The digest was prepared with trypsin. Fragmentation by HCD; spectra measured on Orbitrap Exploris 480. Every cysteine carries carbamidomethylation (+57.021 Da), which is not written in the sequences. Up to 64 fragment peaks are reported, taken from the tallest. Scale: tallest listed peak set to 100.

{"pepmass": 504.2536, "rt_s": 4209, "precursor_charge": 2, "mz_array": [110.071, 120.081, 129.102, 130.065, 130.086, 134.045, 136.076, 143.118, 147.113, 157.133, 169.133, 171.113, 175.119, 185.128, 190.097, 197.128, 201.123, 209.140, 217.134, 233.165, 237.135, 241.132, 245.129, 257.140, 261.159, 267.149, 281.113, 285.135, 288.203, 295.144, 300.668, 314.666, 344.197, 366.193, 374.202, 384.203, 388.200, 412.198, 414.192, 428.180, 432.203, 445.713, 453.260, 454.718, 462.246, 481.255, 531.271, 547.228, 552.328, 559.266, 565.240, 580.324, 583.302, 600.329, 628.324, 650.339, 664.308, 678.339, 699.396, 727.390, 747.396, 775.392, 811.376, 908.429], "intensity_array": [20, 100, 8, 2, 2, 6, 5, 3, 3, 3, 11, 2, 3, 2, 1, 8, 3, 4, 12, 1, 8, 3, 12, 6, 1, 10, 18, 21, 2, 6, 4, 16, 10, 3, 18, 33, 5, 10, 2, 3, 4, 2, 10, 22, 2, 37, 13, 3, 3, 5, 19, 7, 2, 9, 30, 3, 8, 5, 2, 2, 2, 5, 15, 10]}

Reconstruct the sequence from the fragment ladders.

Precursor m/z 504.2536, charge 2+, neutral mass 1006.493 Da.

Reading from the C-terminal end, the y series starts at water plus a proton (19.018):
y1 134.045: +115.027 = D
y2 281.113: +147.068 = F
y3 428.180: +147.067 = F
y4 565.240: +137.060 = H
y5 664.308: +99.068 = V
y6 811.376: +147.068 = F
y7 908.429: +97.053 = P
From the end of the y ladder to the whole peptide (MH+): 99.07 = V

b series, read from the N-terminus, beginning at a proton (1.007):
b2 197.128: +196.121 = maybe P + V; order not shown
b3 344.197: +147.069 = F
b5 580.324: +236.127 = maybe H + V; order not shown
b6 727.390: +147.066 = F
Taking water and the last b ion from MH+ leaves 262.10 = maybe D + F, or M + M; order not shown

Assigned peptide VPFVHFFD, theoretical mass 1006.491 Da.

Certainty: very high
What each peak is: 110.071 (H immonium) | 120.081 (F immonium) | 134.045 (y1) | 169.133 (a2) | 197.128 (b2) | 209.140 (internal VH-CO) | 217.134 (internal PF-CO) | 237.135 (internal VH) | 245.129 (internal PF) | 257.140 (internal HF-CO) | 267.149 (internal FF-CO) | 281.113 (y2) | 285.135 (internal HF) | 295.144 (internal FF) | 344.197 (b3) | 384.203 (internal FVH) | 428.180 (y3) | 432.203 (internal HFF) | 445.713 (y7-H2O++) | 454.718 (y7++) | 481.255 (internal PFVH) | 531.271 (internal FVHF) | 547.228 (y4-H2O) | 552.328 (a5) | 565.240 (y4) | 580.324 (b5) | 628.324 (internal PFVHF) | 664.308 (y5) | 699.396 (a6) | 727.390 (b6) | 775.392 (internal PFVHFF) | 811.376 (y6) | 908.429 (y7)